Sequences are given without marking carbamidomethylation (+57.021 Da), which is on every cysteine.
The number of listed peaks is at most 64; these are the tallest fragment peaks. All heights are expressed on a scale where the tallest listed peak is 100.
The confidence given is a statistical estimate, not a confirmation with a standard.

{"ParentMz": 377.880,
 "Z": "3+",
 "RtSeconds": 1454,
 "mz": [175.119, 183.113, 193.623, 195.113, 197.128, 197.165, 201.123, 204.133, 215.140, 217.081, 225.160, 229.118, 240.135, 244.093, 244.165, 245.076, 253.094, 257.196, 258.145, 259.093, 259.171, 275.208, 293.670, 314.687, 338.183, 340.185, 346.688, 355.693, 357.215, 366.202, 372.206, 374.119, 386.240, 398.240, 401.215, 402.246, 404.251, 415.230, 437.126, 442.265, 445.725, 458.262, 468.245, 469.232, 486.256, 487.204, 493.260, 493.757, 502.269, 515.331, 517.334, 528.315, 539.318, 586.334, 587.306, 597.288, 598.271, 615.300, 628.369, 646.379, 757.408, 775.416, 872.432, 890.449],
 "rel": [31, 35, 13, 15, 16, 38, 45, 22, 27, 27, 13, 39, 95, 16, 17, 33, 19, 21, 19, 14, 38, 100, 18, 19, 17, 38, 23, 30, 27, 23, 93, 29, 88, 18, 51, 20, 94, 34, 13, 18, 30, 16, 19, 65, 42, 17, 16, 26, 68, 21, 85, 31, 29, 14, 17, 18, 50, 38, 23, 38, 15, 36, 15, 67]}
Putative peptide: KLDEELEKK, very strong, 99%
Modified residues: none
Formula: C49H86N12O18
Explained intensity: 74%
Backbone bonds with an ion: 8 of 8
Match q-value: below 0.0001
From protein: ATP synthase subunit alpha (atpA, O66907)
Protein positions: 481-489
Species: Aquifex aeolicus
Peaks accounted for:
| m/z | ion |
|---|---|
| 275.208 | y2 +KK |
| 404.251 | y3 +E |
| 517.334 | y4 +L |
| 259.171 | y4^2 |
| 646.379 | y5 +E |
| 775.416 | y6 +E |
| 890.449 | y7 +D |
| 445.725 | y7^2 |
| 502.269 | y8^2 +L |
| 357.215 | b3 +KLD |
| 486.256 | b4 +E |
| 615.300 | b5 +E |
| 493.260 | b8^2 +LEK |
| 257.196 | y2-H2O |
| 386.240 | y3-H2O |
| 193.623 | y3-H2O^2 |
| 628.369 | y5-H2O |
| 314.687 | y5-H2O^2 |
| 757.408 | y6-H2O |
| 872.432 | y7-H2O |
| 493.757 | y8-NH3^2 |
| 225.160 | b2-NH3 |
| 340.185 | b3-NH3 |
| 468.245 | b4-H2O |
| 469.232 | b4-NH3 |
| 597.288 | b5-H2O |
| 598.271 | b5-NH3 |
| 355.693 | b6-H2O^2 |
| 458.262 | a4 |
| 587.306 | a5 |
| 372.206 | parent-NH3^3 |
| 201.123 | LD-CO internal |
| 217.081 | DE-CO internal |
| 229.118 | LD internal |
| 240.135 | EK-H2O internal |
| 245.076 | DE internal |
| 258.145 | EK internal |
| 259.093 | EE internal |
| 374.119 | DEE internal |
| 487.204 | LDEE internal |

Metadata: Organism(s): Aquifex aeolicus. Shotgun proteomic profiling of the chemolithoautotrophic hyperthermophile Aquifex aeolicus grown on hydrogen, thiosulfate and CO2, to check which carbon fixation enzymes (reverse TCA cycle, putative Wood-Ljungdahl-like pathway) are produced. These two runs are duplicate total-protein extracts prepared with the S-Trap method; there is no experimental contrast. Sample details: strain: VF5; material: cells; medium: SME mineral medium with thiosulfate under H2/CO2; time: late exponential phase; extract: total protein extract (5% SDS), S-Trap digestion. Proteins were subjected to digestion with trypsin. Fragmentation by HCD; spectra measured on Q Exactive.